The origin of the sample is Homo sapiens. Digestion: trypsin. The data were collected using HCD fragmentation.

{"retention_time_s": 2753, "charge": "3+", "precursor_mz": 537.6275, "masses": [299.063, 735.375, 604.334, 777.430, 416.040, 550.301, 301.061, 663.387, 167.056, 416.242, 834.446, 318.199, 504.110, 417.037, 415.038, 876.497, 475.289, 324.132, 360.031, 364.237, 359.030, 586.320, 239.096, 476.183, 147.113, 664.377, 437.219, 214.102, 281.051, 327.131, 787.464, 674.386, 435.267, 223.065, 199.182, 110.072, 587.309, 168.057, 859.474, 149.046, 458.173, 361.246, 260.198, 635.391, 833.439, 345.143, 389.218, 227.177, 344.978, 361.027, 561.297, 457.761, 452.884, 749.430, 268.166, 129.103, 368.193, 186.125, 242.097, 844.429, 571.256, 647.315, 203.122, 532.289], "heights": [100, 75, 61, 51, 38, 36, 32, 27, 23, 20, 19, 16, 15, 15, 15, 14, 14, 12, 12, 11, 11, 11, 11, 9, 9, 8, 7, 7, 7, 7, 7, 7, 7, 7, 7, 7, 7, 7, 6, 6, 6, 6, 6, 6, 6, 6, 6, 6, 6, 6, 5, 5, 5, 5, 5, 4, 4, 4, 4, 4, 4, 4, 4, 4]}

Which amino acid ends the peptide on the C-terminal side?
Lysine, written K.

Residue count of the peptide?
The peptide is 14 residues long.

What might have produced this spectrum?
LIHADINVMENTIK (0.99)

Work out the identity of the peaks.
110.072  immonium H
129.103  y1-H2O
147.113  y1
199.182  a2
227.177  b2
260.198  y2
324.132  int. HAD
327.131  int. ENT-H2O
345.143  int. ENT
361.246  y3
364.237  b3
368.193  y6(2+)
389.218  b7(2+)
437.219  int. IHAD
475.289  y4
476.183  int. MENT
532.289  b5-H2O
550.301  b5
586.320  y5-H2O
587.309  y5-NH3
604.334  y5
635.391  a6
663.387  b6
735.375  y6
749.430  a7
777.430  b7
834.446  y7
859.474  b8-NH3
876.497  b8

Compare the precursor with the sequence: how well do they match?
From the calculated m/z, 537.6239, an error of +6.8 ppm follows.

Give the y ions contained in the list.
y1, y2, y3, y4, y5, y6 and y7.